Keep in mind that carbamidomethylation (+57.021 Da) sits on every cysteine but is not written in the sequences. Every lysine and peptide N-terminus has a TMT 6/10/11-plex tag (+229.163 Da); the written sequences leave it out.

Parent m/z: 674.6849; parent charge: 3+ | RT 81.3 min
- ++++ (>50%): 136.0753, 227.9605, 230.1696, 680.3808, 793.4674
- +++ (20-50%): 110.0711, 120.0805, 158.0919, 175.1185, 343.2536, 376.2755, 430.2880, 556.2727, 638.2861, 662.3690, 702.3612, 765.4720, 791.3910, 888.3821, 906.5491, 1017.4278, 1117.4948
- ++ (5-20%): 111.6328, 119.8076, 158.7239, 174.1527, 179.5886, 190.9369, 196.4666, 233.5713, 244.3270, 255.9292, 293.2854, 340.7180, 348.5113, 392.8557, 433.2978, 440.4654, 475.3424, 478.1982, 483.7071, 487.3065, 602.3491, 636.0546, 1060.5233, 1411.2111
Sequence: LSYSLIVESYGNYER, 99%
Calculated monoisotopic mass: 2021.0309 Da
Precursor error: +1.0 ppm
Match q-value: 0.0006
From protein: Terribly reduced optic lobes, isoform BD (trol, A0ACD4DAU3)
Position in protein: 2484-2498
Taxon: Drosophila melanogaster
Observed mass: 2021.033 Da
Assigned peaks:
mz,ion
136.0753,Y immonium
230.1696,tag ion
680.3808,b4
793.4674,b5
175.1185,y1
888.3821,y7
1017.4278,y8
906.5491,b6
662.3690,b4-H2O
638.2861,y5
158.0919,y1-NH3
430.2880,b2
765.4720,a5
343.2536,b1

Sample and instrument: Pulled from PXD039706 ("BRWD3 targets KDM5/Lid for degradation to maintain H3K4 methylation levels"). The specimen is from Drosophila melanogaster. Recorded for this sample: material: embryos; time: 18-24 h after egg laying; extract: anti-HA immunoprecipitation; mixed conditions: BRWD3-HA IP and Oregon-R control IP, 3 replicates each. Digestion of the proteins employed trypsin. The fragmentation method was HCD, and the measurements were made on Orbitrap Fusion.